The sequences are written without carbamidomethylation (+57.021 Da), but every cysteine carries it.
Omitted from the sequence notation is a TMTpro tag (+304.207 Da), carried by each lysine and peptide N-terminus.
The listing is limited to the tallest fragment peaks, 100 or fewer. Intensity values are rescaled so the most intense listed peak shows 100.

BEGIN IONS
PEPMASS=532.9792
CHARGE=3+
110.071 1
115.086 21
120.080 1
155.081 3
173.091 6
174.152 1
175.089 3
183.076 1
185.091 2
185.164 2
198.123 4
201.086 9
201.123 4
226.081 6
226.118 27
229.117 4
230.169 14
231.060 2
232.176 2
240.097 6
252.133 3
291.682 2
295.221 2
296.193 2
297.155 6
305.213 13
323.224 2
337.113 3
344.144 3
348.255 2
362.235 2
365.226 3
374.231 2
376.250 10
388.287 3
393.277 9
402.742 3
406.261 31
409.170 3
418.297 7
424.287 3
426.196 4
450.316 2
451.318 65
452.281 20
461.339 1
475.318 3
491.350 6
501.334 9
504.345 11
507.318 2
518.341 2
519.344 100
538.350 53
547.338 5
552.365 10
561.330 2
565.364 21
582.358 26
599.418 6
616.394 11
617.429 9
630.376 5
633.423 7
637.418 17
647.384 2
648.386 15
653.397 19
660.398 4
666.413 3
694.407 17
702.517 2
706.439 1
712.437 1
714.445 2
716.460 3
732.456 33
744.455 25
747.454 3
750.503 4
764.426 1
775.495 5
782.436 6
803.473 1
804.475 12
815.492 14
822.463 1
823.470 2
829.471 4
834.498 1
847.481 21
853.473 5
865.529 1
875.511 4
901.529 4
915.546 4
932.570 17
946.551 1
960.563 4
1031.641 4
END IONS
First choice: TIPQAEAMK
Confidence: 99%
Elemental formula: C58[13C]14H123N13[15N]4O20S | Calculated monoisotopic mass: 1595.9202 Da | Error: -2.8 ppm | Matched intensity: 40% | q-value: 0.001 | Residues whose order the peaks leave open: none
What each peak is: 291.68 [y2²⁺], 297.16 [internal-PQA], 305.21 [whole tag], 406.26 [b1], 426.20 [internal-PQAE], 451.32 [y1], 491.35 [a2], 501.33 [b2-H2O], 519.34 [b2], 582.36 [y2], 616.39 [b3], 653.40 [y3], 716.46 [a4], 744.46 [b4], 764.43 [y4-H2O], 782.44 [y4], 815.49 [b5], 853.47 [y5]

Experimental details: Proteins were digested with trypsin. The mass spectrometer was Orbitrap Exploris 480. Where isotope peaks gave a fragment's charge, it was converted to its singly charged m/z.